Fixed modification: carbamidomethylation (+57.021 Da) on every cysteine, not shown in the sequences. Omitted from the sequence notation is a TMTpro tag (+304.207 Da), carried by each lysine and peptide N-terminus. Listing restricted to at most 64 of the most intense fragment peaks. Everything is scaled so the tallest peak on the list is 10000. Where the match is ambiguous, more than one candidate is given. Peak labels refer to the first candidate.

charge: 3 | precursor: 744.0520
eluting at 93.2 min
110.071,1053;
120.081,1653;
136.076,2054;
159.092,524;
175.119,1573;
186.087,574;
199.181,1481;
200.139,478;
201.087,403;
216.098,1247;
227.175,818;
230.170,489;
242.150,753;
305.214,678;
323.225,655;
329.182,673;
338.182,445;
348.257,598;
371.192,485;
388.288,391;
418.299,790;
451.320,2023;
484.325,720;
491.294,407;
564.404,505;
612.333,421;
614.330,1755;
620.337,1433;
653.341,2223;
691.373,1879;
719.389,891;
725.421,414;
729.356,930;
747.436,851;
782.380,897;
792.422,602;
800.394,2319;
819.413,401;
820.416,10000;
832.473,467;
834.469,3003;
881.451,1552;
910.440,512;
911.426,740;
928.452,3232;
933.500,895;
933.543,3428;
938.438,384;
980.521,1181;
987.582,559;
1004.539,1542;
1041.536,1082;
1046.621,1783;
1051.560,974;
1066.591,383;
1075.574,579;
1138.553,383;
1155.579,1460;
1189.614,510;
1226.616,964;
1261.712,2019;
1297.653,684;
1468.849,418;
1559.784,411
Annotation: 136.08 (immonium Y), 159.09 (immonium W), 175.12 (y1), 186.09 (internal AN), 201.09 (internal EA), 242.15 (internal IQ), 305.21 (intact tag), 338.18 (y2), 491.29 (b1), 614.33 (y4), 620.34 (b2), 691.37 (b3), 729.36 (y5), 782.38 (y6-H2O), 792.42 (a4), 800.39 (y6), 820.42 (b4), 910.44 (y7-H2O), 911.43 (y7-NH3), 928.45 (y7), 933.50 (b5), 1004.54 (b6), 1041.54 (y8), 1075.57 (b7), 1138.55 (y9-NH3), 1155.58 (y9), 1189.61 (b8), 1226.62 (y10), 1297.65 (y11)
Possible peptides:
- WEAEIAANIQADYLYR, probability 99%
Mods: only the fixed ones | Elemental formula: C96[13C]7H153N23[15N]2O30 | Calculated mass: 2229.1391 Da | Explained intensity: 53% | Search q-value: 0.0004 | Observed mass: 2229.134 Da | Order taken from the database: Y13-L14

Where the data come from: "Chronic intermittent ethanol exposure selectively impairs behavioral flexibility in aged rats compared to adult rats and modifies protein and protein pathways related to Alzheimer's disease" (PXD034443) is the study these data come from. The sample under study is from Rattus norvegicus. Conditions of this sample: material: hippocampus; time: young adult (8 weeks old at start); tmt mix: ethanol gavage and water gavage rats; fraction: 23. Enzyme: trypsin. Tandem mass spectra were obtained on Q Exactive HF.